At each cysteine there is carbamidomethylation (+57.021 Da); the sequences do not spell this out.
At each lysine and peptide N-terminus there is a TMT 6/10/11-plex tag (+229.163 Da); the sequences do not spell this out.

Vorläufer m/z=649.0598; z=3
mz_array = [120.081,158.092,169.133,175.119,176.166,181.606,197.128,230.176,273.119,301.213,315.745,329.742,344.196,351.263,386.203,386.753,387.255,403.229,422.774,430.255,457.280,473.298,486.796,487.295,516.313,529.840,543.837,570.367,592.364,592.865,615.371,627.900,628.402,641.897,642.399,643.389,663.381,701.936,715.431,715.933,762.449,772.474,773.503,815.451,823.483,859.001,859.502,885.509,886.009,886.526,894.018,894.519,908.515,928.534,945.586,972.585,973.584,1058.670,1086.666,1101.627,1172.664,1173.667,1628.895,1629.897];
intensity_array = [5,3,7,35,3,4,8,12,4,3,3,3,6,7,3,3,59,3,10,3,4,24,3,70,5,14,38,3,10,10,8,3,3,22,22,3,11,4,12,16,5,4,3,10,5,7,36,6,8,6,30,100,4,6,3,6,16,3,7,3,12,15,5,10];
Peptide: AKDAEIPVFLLDR (high)
Elemental formula: C84[13C]8H151N19[15N]2O24; Explained intensity: 64%; Precursor neutral mass: 1944.158 Da; Termini: one end was not made by the enzyme
Identified fragments: 120.081 [Imm-F], 158.092 [y1-NH3+], 169.133 [internal-PV-CO], 175.119 [y1+], 197.128 [internal-PV], 273.119 [y2-NH3+], 301.213 [b1+], 329.742 [b2++], 344.196 [internal-PVF], 386.203 [y3-NH3+], 387.255 [b3++], 403.229 [y3+], 422.774 [b4++], 430.255 [y7++], 457.280 [internal-IPVF], 486.796 [y8++], 487.295 [b5++], 516.313 [y4+], 543.837 [b6++], 570.367 [internal-PVFLL], 592.364 [b7++], 592.865 [b7++ isotope], 641.897 [b8++], 642.399 [b8++ isotope], 643.389 [parent-NH3+++], 663.381 [y5+], 715.431 [b9++], 715.933 [b9++ isotope], 762.449 [y6+], 773.503 [b3+], 859.502 [y7+], 886.009 [b12++], 945.586 [a5+], 972.585 [y8+], 973.584 [b5+], 1058.670 [a6+], 1086.666 [b6+], 1101.627 [y9+], 1172.664 [y10+], 1173.667 [y10+ isotope]

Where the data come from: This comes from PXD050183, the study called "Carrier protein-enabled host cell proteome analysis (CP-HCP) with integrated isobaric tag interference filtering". The sample under study is from Escherichia coli. The sample: strain: DH5-alpha; material: cell lysate digest; medium: LB broth. Enzyme: trypsin. Instrument used: Orbitrap Fusion. Fragmentation used: HCD.